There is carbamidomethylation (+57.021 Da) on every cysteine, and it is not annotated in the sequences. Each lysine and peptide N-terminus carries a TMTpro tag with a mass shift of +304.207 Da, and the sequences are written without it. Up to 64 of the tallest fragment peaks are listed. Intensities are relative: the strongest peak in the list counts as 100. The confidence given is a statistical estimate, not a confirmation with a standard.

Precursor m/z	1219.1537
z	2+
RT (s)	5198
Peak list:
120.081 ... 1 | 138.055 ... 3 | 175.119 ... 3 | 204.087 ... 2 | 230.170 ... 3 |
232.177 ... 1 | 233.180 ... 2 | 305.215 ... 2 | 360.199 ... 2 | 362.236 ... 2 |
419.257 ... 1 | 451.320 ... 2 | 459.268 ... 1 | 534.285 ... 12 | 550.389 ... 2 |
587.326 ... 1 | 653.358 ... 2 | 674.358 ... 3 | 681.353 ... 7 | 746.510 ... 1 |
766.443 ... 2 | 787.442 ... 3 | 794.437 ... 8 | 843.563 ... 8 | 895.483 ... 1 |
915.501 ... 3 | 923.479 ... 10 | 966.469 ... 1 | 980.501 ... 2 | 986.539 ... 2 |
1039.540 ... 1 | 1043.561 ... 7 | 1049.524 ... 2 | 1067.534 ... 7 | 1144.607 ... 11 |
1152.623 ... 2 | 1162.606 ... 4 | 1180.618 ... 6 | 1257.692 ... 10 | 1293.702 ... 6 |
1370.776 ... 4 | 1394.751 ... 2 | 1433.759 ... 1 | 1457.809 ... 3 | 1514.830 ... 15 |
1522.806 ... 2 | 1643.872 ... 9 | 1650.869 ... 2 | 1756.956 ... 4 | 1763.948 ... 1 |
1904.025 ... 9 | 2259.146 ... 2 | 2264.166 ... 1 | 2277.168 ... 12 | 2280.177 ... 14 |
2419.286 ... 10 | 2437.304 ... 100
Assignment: GGDFLEGSIITGAQLSQVNAR
Conf.: high
Modifications: only the fixed ones; Formula: C99[13C]7H174N28[15N]2O35; Precursor mass error: -0.2 ppm; Bond coverage: 19 of 20; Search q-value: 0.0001; Protein match: Peroxisomal acyl-coenzyme A oxidase 1 (Acox1, P07872); Order not shown by the fragments: N19-A20
Matched peaks:
175.119: y1
360.199: y3
459.268: y4
587.326: y5
674.358: y6
787.442: y7
915.501: y8
986.539: y9
1043.561: y10
1144.607: y11
1257.692: y12
1370.776: y13
1457.809: y14
1514.830: y15
1643.872: y16
1756.956: y17
1904.025: y18
362.236: b1
419.257: b2
534.285: b3
681.353: b4
794.437: b5
923.479: b6
980.501: b7
1067.534: b8
1180.618: b9
1293.702: b10
1394.751: b11
1522.806: b13
1650.869: b14
1763.948: b15
1049.524: b8-H2O
1162.606: b9-H2O
1433.759: b12-H2O
653.358: a4
766.443: a5
895.483: a6
1039.540: a8
1152.623: a9
2437.304: precursor
120.081: Imm-F
305.215: cleaved tag

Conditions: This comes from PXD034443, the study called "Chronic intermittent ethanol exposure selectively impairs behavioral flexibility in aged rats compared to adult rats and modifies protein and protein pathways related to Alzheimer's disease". The sample comes from Rattus norvegicus. Sample details: material: hippocampus; time: aged (70 weeks old at start); tmt mix: ethanol gavage and water gavage rats; fraction: 3. The proteins were cleaved with trypsin. MS instrument: Q Exactive HF.